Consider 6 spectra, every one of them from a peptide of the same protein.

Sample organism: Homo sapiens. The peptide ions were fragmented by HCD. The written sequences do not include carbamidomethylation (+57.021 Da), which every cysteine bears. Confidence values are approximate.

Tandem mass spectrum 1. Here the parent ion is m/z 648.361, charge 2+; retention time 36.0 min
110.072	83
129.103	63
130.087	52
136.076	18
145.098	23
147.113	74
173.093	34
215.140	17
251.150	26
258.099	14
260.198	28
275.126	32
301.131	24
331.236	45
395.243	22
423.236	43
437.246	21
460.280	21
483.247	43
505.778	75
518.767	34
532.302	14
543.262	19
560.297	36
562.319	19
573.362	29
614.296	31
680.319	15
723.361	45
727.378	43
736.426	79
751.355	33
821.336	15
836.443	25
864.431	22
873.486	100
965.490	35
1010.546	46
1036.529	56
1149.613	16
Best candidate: TAIHHYLEALK
Estimated confidence: 0.99
Competing matches: none close
Fragment matches:
110.072	83	imm. H
129.103	63	y1-H2O
130.087	52	y1-NH3
136.076	18	imm. Y
145.098	23	a2
147.113	74	y1
173.093	34	b2
215.140	17	?
251.150	26	int. IH
258.099	14	?
260.198	28	y2
275.126	32	int. HH
301.131	24	int. HY
331.236	45	y3
395.243	22	a4
423.236	43	b4
437.246	21	y7++
460.280	21	y4
483.247	43	b8++
505.778	75	y8++
518.767	34	b9++
532.302	14	a5
543.262	19	int. HYLE
560.297	36	b5
562.319	19	y9++
573.362	29	y5
614.296	31	?
680.319	15	?
723.361	45	b6
727.378	43	?
736.426	79	y6
751.355	33	?
821.336	15	?
836.443	25	b7
864.431	22	?
873.486	100	y7
965.490	35	b8
1010.546	46	y8
1036.529	56	b9
1149.613	16	b10

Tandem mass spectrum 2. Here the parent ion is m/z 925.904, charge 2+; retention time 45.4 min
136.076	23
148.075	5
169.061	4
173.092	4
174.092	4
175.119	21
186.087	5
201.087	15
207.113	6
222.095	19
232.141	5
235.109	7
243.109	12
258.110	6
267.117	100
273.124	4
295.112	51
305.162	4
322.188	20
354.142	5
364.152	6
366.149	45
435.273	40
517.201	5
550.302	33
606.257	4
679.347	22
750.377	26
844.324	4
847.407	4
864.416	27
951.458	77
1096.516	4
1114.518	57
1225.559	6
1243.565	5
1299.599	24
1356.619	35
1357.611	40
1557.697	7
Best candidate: MYAEGGQYSNAEDIFR
Estimated confidence: 0.99
Competing matches: none close
Fragment matches:
136.076	23	imm. Y
148.075	5	?
169.061	4	?
173.092	4	int. AE-CO
174.092	4	?
175.119	21	y1
186.087	5	int. GQ
201.087	15	int. AE
207.113	6	int. YA-CO
222.095	19	?
232.141	5	?
235.109	7	int. YA
243.109	12	int. GGQ
258.110	6	int. AEG
267.117	100	a2
273.124	4	?
295.112	51	b2
305.162	4	y2-NH3
322.188	20	y2
354.142	5	?
364.152	6	int. YAE
366.149	45	b3
435.273	40	y3
517.201	5	?
550.302	33	y4
606.257	4	?
679.347	22	y5
750.377	26	y6
844.324	4	?
847.407	4	?
864.416	27	y7
951.458	77	y8
1096.516	4	y9-H2O
1114.518	57	y9
1225.559	6	y10-NH3
1243.565	5	?
1299.599	24	y11
1356.619	35	y12
1357.611	40	?
1557.697	7	?

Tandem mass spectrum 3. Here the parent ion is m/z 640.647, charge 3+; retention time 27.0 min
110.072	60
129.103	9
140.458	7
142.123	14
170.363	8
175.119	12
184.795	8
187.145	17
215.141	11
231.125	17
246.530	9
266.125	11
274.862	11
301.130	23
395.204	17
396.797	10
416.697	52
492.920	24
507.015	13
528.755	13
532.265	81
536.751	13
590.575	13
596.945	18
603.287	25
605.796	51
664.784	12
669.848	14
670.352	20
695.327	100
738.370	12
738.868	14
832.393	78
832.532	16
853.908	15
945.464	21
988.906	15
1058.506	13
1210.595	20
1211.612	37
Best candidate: ITDDHKHQIHYHYGR
Estimated confidence: 0.99
Competing matches: none close
Fragment matches:
110.072	60	imm. H
129.103	9	?
140.458	7	?
142.123	14	?
170.363	8	?
175.119	12	y1
184.795	8	?
187.145	17	a2
215.141	11	b2
231.125	17	?
246.530	9	?
266.125	11	int. HQ
274.862	11	?
301.130	23	int. HY
395.204	17	y3
396.797	10	?
416.697	52	y6++
492.920	24	?
507.015	13	?
528.755	13	y8-NH3++
532.265	81	y4
536.751	13	?
590.575	13	?
596.945	18	?
603.287	25	?
605.796	51	y9++
664.784	12	?
669.848	14	y10++
670.352	20	y10++ 13C
695.327	100	y5
738.370	12	y11++
738.868	14	y11++ 13C
832.393	78	y6
832.532	16	?
853.908	15	?
945.464	21	y7
988.906	15	?
1058.506	13	?
1210.595	20	y9
1211.612	37	?

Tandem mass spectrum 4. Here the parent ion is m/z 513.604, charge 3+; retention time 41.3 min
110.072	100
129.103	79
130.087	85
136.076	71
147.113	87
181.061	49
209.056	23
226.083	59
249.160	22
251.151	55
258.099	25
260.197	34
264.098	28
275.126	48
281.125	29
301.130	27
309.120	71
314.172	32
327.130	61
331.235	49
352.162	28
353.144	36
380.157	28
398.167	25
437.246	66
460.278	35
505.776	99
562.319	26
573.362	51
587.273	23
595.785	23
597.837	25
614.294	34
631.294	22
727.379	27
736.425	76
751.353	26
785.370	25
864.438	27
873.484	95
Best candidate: ENTAIHHYLEALK
Estimated confidence: 0.99
Competing matches: none close
Fragment matches:
110.072	100	imm. H
129.103	79	y1-H2O
130.087	85	y1-NH3
136.076	71	imm. Y
147.113	87	y1
181.061	49	?
209.056	23	?
226.083	59	b2-H2O
249.160	22	?
251.151	55	int. IH
258.099	25	?
260.197	34	y2
264.098	28	?
275.126	48	int. HH
281.125	29	?
301.130	27	int. HY
309.120	71	?
314.172	32	int. LEA
327.130	61	b3-H2O
331.235	49	y3
352.162	28	?
353.144	36	?
380.157	28	?
398.167	25	b4-H2O
437.246	66	y7++
460.278	35	y4
505.776	99	y8++
562.319	26	y9++
573.362	51	y5
587.273	23	?
595.785	23	b10-H2O++
597.837	25	y10++
614.294	34	?
631.294	22	?
727.379	27	?
736.425	76	y6
751.353	26	?
785.370	25	b7-H2O
864.438	27	?
873.484	95	y7

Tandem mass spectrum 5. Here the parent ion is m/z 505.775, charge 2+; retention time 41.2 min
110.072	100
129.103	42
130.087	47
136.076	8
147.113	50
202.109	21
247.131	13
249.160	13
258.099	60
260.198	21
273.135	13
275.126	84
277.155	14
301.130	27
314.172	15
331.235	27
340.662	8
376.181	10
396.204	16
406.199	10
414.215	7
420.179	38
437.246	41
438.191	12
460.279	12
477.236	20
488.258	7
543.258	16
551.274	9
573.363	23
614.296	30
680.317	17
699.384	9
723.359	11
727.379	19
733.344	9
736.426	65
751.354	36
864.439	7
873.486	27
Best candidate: HHYLEALK
Estimated confidence: 0.99
Competing matches: none close
Fragment matches:
110.072	100	imm. H
129.103	42	y1-H2O
130.087	47	y1-NH3
136.076	8	imm. Y
147.113	50	y1
202.109	21	?
247.131	13	a2
249.160	13	int. YL-CO
258.099	60	?
260.198	21	y2
273.135	13	int. HY-CO
275.126	84	b2
277.155	14	int. YL
301.130	27	int. HY
314.172	15	int. LEA
331.235	27	y3
340.662	8	b5++
376.181	10	b6++
396.204	16	?
406.199	10	int. YLE
414.215	7	int. HYL
420.179	38	b3-H2O
437.246	41	y7++
438.191	12	b3
460.279	12	y4
477.236	20	int. YLEA
488.258	7	?
543.258	16	int. HYLE
551.274	9	b4
573.363	23	y5
614.296	30	?
680.317	17	b5
699.384	9	?
723.359	11	a6
727.379	19	?
733.344	9	b6-H2O
736.426	65	y6
751.354	36	b6
864.439	7	b7
873.486	27	y7

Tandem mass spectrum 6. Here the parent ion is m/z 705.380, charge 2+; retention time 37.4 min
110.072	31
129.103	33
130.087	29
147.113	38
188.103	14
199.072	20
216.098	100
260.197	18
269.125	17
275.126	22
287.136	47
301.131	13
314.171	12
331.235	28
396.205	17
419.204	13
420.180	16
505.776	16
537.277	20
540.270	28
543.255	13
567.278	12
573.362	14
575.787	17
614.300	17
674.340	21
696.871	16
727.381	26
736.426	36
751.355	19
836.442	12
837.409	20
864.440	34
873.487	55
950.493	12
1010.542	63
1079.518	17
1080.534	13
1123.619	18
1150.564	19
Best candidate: NTAIHHYLEALK
Estimated confidence: 0.99
Competing matches: none close
Fragment matches:
110.072	31	imm. H
129.103	33	y1-H2O
130.087	29	y1-NH3
147.113	38	y1
188.103	14	a2
199.072	20	b2-NH3
216.098	100	b2
260.197	18	y2
269.125	17	b3-H2O
275.126	22	int. HH
287.136	47	b3
301.131	13	int. HY
314.171	12	int. LEA
331.235	28	y3
396.205	17	?
419.204	13	b7++
420.180	16	?
505.776	16	y8++
537.277	20	b5
540.270	28	b9++
543.255	13	int. HYLE
567.278	12	b10-NH3++
573.362	14	y5
575.787	17	b10++
614.300	17	?
674.340	21	b6
696.871	16	precursor-NH3++
727.381	26	?
736.426	36	y6
751.355	19	?
836.442	12	?
837.409	20	b7
864.440	34	?
873.487	55	y7
950.493	12	b8
1010.542	63	y8
1079.518	17	b9
1080.534	13	?
1123.619	18	y9
1150.564	19	b10

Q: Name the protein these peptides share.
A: Interferon-induced protein with tetratricopeptide repeats 5 (IFIT5, Q13325).

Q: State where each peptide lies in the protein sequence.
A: MYAEGGQYSNAEDIFR (347-362), ITDDHKHQIHYHYGR (370-384), ENTAIHHYLEALK (393-405), NTAIHHYLEALK (394-405), TAIHHYLEALK (395-405), HHYLEALK (398-405).

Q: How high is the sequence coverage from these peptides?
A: 9% coverage, from 44 of 482 residues.